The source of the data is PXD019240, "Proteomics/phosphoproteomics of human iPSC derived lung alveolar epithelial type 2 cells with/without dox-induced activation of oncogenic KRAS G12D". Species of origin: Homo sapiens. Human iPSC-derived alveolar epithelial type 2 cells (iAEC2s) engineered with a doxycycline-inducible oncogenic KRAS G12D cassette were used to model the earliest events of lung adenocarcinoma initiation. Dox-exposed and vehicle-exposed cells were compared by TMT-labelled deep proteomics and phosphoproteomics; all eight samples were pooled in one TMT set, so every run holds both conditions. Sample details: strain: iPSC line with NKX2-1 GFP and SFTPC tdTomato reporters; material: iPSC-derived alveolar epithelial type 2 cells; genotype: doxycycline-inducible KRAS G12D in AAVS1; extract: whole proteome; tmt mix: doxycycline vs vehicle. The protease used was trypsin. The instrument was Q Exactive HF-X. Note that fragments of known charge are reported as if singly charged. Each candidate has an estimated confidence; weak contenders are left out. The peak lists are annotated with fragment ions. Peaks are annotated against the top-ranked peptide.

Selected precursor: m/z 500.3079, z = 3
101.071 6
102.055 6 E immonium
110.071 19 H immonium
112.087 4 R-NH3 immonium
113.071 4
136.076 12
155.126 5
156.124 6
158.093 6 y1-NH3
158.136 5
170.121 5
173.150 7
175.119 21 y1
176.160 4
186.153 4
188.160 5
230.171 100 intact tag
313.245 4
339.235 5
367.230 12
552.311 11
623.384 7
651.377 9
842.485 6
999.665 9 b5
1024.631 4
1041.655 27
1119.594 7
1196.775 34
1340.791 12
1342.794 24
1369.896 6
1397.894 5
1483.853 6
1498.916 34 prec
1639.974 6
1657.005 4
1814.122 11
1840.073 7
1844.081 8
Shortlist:
1. [+229.1629]-ALK[+229.1629]VEHTSR 0.90
PTMs: a TMT 6/10/11-plex tag on the N-terminus and a TMT 6/10/11-plex tag on K3 | Molecular formula: C60[13C]8H117N17[15N]2O18 | Theoretical neutral mass: 1497.9033 Da | Mass error: -1.0 ppm | Matched intensity: 42% | Protein's organism: Homo sapiens | Neutral mass: 1497.902 Da